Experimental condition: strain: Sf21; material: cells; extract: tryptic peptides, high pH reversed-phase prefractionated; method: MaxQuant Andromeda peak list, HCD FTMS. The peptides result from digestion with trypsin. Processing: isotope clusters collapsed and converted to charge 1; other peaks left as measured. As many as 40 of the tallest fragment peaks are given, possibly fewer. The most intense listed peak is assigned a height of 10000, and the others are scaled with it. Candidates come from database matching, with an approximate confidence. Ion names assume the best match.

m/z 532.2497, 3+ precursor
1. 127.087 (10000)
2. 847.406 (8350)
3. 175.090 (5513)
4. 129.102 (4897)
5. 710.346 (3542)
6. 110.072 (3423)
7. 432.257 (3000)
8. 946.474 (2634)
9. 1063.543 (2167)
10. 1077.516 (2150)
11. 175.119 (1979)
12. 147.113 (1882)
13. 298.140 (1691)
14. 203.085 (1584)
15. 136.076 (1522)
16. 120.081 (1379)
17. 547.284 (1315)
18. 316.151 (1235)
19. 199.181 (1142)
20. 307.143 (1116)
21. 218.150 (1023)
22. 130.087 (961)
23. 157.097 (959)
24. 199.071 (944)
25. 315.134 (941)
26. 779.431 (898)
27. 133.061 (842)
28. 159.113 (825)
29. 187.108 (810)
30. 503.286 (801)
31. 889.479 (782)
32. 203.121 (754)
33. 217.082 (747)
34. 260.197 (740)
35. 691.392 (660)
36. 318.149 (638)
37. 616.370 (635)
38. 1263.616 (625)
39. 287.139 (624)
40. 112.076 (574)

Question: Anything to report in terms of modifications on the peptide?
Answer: No modifications to list.

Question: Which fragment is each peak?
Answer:
m/z 175.119: y1
m/z 432.257: y4
m/z 547.284: y5
m/z 710.346: y6
m/z 847.406: y7
m/z 946.474: y8
m/z 1077.516: y9
m/z 1263.616: y11
m/z 203.085: b2
m/z 175.090: a2
m/z 159.113: SV-CO internal
m/z 187.108: SV internal
m/z 199.071: ES-H2O internal
m/z 217.082: ES internal
m/z 298.140: ESV-H2O internal
m/z 316.151: ESV internal
m/z 318.149: SVM internal
m/z 110.072: H immonium
m/z 136.076: Y immonium

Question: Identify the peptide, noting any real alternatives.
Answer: AMESVMVHYDGTVR
Match probability: 0.99

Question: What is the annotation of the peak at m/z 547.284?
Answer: The signal at m/z 547.284 is annotated y5: the last 5 residues (DGTVR), charge 1+.

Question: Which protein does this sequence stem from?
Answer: DNA-directed RNA polymerase subunit (LOC118270285, A0A2H1W8D6, Spodoptera frugiperda), residues 857 to 870; it is shared, with other genes numbering 1.

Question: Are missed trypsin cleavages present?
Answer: Zero.